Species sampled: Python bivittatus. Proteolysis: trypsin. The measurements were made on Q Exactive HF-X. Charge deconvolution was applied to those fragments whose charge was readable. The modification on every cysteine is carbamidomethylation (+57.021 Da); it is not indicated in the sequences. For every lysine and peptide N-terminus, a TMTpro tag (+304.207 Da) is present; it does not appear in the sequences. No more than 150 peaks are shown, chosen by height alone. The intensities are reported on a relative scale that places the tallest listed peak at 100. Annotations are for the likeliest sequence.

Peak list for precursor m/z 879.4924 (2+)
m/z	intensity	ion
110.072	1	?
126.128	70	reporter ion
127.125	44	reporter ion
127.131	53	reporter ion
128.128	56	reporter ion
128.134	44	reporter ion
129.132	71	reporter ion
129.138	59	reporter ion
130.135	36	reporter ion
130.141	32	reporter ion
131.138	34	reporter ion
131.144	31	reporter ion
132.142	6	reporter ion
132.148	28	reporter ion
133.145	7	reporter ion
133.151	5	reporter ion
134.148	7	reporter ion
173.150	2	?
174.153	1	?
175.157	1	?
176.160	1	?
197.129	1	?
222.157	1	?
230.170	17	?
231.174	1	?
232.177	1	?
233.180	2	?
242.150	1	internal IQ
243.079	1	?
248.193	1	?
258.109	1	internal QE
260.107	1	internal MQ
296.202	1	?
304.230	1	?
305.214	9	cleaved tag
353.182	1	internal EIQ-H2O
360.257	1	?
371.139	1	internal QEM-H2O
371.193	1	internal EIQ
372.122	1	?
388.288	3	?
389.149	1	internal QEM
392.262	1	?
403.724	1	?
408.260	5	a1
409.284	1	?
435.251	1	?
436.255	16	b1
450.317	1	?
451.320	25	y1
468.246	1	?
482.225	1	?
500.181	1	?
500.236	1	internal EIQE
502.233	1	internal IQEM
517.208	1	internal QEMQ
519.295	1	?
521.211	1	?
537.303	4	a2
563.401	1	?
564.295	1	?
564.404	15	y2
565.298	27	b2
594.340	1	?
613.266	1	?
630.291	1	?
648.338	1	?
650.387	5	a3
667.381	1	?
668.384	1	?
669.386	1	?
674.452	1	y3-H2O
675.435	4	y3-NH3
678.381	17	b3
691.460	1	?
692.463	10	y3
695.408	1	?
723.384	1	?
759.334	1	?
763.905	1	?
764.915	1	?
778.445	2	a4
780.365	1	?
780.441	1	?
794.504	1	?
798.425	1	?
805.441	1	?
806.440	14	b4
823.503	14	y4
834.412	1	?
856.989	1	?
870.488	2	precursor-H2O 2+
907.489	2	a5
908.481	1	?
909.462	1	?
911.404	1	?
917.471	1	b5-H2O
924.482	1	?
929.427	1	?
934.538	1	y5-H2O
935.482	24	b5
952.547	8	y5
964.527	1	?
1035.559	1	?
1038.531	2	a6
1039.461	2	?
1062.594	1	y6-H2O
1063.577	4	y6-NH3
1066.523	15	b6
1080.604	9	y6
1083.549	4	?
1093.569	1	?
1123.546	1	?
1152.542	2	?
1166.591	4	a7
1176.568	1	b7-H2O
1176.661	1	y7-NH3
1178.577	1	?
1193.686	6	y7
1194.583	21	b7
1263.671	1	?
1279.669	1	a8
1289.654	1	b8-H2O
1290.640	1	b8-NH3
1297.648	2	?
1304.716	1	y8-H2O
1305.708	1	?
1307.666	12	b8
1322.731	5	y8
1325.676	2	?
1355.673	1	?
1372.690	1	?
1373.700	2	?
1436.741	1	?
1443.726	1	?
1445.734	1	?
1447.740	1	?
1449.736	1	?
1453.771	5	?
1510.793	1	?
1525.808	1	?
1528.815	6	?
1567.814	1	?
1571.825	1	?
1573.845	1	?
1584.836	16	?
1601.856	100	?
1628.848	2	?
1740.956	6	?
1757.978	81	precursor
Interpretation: MEIQEMQLK
Reliability: possible
Close rivals: MELQEMQLK (possible)